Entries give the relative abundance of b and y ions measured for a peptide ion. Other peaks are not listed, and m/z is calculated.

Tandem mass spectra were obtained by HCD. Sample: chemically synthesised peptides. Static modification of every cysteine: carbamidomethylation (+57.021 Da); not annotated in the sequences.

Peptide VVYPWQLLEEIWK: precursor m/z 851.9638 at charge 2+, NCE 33
147.1128: 2600 [y1]
199.1441: 10000 [b2]
333.1921: 5801 [y2]
362.2074: 600 [b3]
446.2762: 1400 [y3]
622.8373: 200 [y9^2]
671.3637: 3000 [y10^2]
704.3614: 2600 [y5]
752.8954: 1300 [y11^2]
817.4454: 3301 [y6]
886.4822: 100 [b7]
930.5295: 3601 [y7]
1058.5880: 3000 [y8]
1244.6674: 1801 [y9]
1341.7201: 3101 [y10]
1504.7834: 500 [y11]

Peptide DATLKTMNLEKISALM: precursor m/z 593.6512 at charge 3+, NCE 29
150.0583: 10000 [y1]
187.0713: 1200 [b2]
263.1424: 1400 [y2]
288.1190: 1200 [b3]
401.2031: 500 [b4]
494.7602: 100 [b9^2]
529.2980: 500 [b5]
534.2956: 100 [y5]
623.3290: 200 [b11^2]
630.3457: 400 [b6]
662.3906: 600 [y6]
679.8710: 700 [b12^2]
689.8752: 400 [y12^2]
723.3871: 600 [b13^2]
746.4173: 800 [y13^2]
758.9056: 2300 [b14^2]
761.3862: 600 [b7]
791.4332: 1000 [y7]
796.9412: 2000 [y14^2]
815.4476: 1500 [b15^2]
875.4291: 900 [b8]
904.5172: 300 [y8]
988.5132: 700 [b9]
1117.5558: 1200 [b10]
1245.6508: 100 [b11]

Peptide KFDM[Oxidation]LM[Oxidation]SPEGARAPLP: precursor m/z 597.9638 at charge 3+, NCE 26
116.0706: 7300 [y1]
229.1547: 200 [y2]
276.1707: 100 [b2]
391.1976: 200 [b3]
399.6799: 800 [b6^2]
443.1959: 500 [b7^2]
454.2534: 2500 [y9^2]
491.7223: 100 [b8^2]
497.7694: 600 [y10^2]
538.2330: 200 [b4]
553.3456: 100 [y5]
556.2436: 200 [b9^2]
571.2872: 100 [y11^2]
624.3828: 100 [y6]
651.3171: 900 [b5]
681.4042: 1899 [y7]
698.3234: 200 [b12^2]
733.8420: 1700 [b13^2]
782.3683: 300 [b14^2]
798.3525: 800 [b6]
810.4468: 700 [y8]
838.9104: 10000 [b15^2]
885.3845: 1400 [b7]
907.4996: 1100 [y9]
994.5316: 400 [y10]

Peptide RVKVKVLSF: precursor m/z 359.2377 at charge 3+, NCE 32
166.0863: 10000 [y1]
242.1737: 444 [b4^2]
253.1183: 1777 [y2]
256.1768: 1111 [b2]
306.2212: 1777 [b5^2]
355.7554: 1555 [b6^2]
384.2718: 2444 [b3]
412.2975: 1111 [b7^2]
455.8135: 1333 [b8^2]
483.3402: 1777 [b4]
611.4351: 2222 [b5]
710.5035: 889 [b6]